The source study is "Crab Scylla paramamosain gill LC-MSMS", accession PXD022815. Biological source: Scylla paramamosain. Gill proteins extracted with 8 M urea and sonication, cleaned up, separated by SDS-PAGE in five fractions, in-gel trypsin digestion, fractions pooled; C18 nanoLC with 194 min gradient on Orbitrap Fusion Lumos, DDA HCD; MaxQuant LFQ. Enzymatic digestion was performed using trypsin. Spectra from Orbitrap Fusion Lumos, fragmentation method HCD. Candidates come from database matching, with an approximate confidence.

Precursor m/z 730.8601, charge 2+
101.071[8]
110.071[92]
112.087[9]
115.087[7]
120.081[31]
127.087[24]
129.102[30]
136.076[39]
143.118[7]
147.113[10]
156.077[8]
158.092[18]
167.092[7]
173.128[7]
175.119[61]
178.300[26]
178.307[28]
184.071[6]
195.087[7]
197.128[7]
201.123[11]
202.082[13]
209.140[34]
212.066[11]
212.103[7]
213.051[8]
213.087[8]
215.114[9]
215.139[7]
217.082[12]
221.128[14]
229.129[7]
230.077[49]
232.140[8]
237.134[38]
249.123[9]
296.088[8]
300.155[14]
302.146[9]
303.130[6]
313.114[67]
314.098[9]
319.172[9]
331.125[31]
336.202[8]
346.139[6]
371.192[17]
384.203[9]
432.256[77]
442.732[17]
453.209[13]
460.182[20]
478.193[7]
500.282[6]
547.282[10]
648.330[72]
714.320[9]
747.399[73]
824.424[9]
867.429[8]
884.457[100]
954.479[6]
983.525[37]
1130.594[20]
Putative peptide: NDTFVHVTDLSGR
P(correct): 99%
Chemical formula: C62H97N19O22 | Calculated monoisotopic mass: 1459.7056 Da | Precursor mass error: +0.1 ppm | Share of listed intensity explained: 77% | Backbone bonds with an ion: 11 of 12 | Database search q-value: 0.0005 | Protein match: 40S ribosomal protein S14 (O3P69_011331, A0AAW0SJN3) | Observed mass: 1459.706 Da | Cleavage: one end was not made by the enzyme
Peak assignments: H immonium at 110.071 | R-NH3 immonium at 112.087 | F immonium at 120.081 | y1-NH3 at 158.092 | int. VT-CO at 173.128 | y1 at 175.119 | int. VT at 201.123 | a2 at 202.082 | int. VH-CO at 209.140 | b2-H2O at 212.066 | b2-NH3 at 213.051 | y2-NH3 at 215.114 | int. DT at 217.082 | int. TF-CO at 221.128 | b2 at 230.077 | y2 at 232.140 | int. VH at 237.134 | int. TF at 249.123 | y3-NH3 at 302.146 | a3 at 303.130 | b3-H2O at 313.114 | b3-NH3 at 314.098 | y3 at 319.172 | b3 at 331.125 | int. VHV at 336.202 | int. FVH at 384.203 | y4 at 432.256 | y8++ at 442.732 | int. HVTD at 453.209 | b4-H2O at 460.182 | b4 at 478.193 | y5 at 547.282 | y6 at 648.330 | b6 at 714.320 | y7 at 747.399 | y8-NH3 at 867.429 | y8 at 884.457 | y9 at 983.525 | y10 at 1130.594